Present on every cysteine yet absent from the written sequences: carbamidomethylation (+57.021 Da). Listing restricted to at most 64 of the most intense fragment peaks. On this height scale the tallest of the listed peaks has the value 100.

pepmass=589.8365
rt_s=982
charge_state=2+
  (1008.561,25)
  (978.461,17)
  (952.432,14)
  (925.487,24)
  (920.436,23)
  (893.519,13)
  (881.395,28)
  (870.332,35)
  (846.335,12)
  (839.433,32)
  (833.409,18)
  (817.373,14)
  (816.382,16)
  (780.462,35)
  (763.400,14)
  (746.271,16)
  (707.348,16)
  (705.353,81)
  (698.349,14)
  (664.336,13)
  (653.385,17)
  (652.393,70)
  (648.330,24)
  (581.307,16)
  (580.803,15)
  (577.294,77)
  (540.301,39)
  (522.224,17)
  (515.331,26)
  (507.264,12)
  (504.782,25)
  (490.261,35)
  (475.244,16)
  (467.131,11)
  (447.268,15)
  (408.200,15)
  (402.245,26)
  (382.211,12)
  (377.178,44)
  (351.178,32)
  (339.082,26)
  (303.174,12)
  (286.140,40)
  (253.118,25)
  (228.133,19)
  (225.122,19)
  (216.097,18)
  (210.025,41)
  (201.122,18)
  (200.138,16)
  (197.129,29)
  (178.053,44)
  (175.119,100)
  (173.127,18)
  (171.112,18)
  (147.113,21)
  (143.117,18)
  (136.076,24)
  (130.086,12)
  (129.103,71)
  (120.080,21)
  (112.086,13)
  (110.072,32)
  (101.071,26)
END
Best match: VADLQHIVQR
Certainty: 0.99
Modifications: none; Formula: C51H87N17O15; Theoretical neutral mass: 1177.6568 Da; Share of listed intensity explained: 33%; Bonds covered: 9 of 9; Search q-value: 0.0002; Protein match: Holliday junction branch migration complex subunit RuvB (ruvB, Q9KR02); Location: 188-197; Organism: Vibrio cholerae; Observed mass: 1177.658 Da
Fragment ions:
y1	175.12
y2	303.17
y3	402.25
y4	515.33
y5	652.39
y6	780.46
y7	893.52
y7²⁺	447.27
y8	1008.56
y8²⁺	504.78
y9²⁺	540.30
b2	171.11
b3	286.14
b6	664.34
y6-NH3²⁺	382.21
a2	143.12
immonium Q	101.07
immonium H	110.07
immonium R-NH3	112.09

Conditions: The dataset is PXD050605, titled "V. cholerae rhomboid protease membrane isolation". The sample comes from Vibrio cholerae O1 biovar El Tor str. N16961. Membrane fractions of Vibrio cholerae wild type, a glpG deletion mutant and an rssP insertion mutant were compared by label-free proteomics. The aim was to find proteins that need the rhomboid proteases GlpG or RssP for membrane localization. The sample: strain: N16961; material: membrane fraction; fraction: gel band 10. Peptides were generated by digestion with trypsin. Instrument: Orbitrap Fusion Lumos.